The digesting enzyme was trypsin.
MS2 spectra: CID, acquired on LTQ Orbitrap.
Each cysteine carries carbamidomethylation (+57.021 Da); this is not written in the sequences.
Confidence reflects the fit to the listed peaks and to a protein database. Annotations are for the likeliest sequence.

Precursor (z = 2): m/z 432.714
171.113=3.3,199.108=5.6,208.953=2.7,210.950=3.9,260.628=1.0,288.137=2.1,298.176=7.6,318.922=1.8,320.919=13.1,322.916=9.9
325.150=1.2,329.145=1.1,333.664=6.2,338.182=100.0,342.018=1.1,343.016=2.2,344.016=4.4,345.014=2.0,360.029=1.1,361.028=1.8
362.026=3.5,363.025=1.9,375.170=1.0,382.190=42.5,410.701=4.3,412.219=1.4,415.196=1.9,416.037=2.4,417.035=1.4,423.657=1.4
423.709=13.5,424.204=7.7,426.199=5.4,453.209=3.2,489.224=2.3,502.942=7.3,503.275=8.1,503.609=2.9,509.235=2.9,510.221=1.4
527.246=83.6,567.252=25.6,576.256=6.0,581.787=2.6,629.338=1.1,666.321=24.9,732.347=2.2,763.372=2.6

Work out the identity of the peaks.
338.182 y2
453.209 y3
567.252 y4
666.321 y5
333.664 y5++
763.372 y6
382.190 y6++
199.108 b2
298.176 b3
412.219 b4
527.246 b5
325.150 y5-NH3++
509.235 b5-H2O
510.221 b5-NH3
171.113 a2
423.709 parent-H2O++
424.204 parent-NH3++
329.145 internal VND
426.199 internal PVND

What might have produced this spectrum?
TPVNDYR
Probability: 0.99
Next best: n/a